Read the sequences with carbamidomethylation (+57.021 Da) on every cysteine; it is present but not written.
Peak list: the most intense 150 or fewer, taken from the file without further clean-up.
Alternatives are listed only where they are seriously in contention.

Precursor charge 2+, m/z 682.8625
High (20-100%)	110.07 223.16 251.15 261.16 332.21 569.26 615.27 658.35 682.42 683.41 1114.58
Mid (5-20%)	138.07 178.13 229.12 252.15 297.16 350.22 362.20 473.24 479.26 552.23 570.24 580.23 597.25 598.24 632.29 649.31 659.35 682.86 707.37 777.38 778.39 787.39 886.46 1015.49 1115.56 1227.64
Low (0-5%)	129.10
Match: HLVEVEPAQTGGK - 0.99
Modified residues: none; Monoisotopic mass: 1363.7096 Da; Intensity explained: 71%; Cleavages seen: 8 of 12; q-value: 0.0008; Neutral mass: 1363.710 Da; Order not fixed by the main ion series: P7-Q9, G11-K13
Annotated peaks: 261.16: y3; 362.20: y4; 658.35: y7; 787.39: y8; 886.46: y9; 1015.49: y10; 1114.58: y11; 1227.64: y12; 251.15: b2; 350.22: b3; 479.26: b4; 707.37: b6; 129.10: y1-18; 473.24: y5-17; 332.21: b3-18; 223.16: a2; 682.86: prec^2; 229.12: internal-VE; 297.16: internal-PAQ; 110.07: immonium H; 252.15: b2 M+1; 659.35: y7 M+1

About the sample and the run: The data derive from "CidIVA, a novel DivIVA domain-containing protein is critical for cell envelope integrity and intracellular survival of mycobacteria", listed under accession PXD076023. Experimental condition: organism: Mycobacterium smegmatis; material: cell lysate immunoprecipitate; treatment: anti-FLAG pull-down; time: 12 h growth. Digestion: trypsin. Mass spectrometer: orbitrap. Fragmentation method: HCD.